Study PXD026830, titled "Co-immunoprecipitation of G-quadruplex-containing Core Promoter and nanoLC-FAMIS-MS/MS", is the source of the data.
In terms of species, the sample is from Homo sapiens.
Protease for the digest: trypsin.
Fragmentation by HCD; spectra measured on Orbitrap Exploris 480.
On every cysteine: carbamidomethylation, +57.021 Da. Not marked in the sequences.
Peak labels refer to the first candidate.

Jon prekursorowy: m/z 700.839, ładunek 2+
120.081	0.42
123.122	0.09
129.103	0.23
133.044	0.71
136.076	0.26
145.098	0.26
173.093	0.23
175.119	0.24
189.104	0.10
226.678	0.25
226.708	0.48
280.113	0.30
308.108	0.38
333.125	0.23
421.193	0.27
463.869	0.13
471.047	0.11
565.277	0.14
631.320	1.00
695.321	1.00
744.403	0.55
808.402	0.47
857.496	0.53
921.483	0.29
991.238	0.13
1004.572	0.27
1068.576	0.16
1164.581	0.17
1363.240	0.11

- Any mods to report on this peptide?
  Yes, it bears oxidation on M8.

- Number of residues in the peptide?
  Residues: 11.

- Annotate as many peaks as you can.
  175.119 (y1 +R) | 695.321 (y5) | 808.402 (y6 +L) | 921.483 (y7 +L) | 173.093 (b2 +TA) | 333.125 (b3 +C) | 631.320 (y5-CH4SO) | 744.403 (y6-CH4SO) | 145.098 (a2) | 421.193 (int(CFL)) | 120.081 (F immonium) | 133.044 (C(cam) immonium)

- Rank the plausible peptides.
  TACFLLPM(+15.99)FER
Estimated probability: 99%

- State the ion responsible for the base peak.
  m/z 695.321: y5, the last 5 residues (PMFER), charge 1+.

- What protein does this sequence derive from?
  ATP-dependent RNA helicase DDX54 (DDX54, Q8TDD1), residues 147 to 157.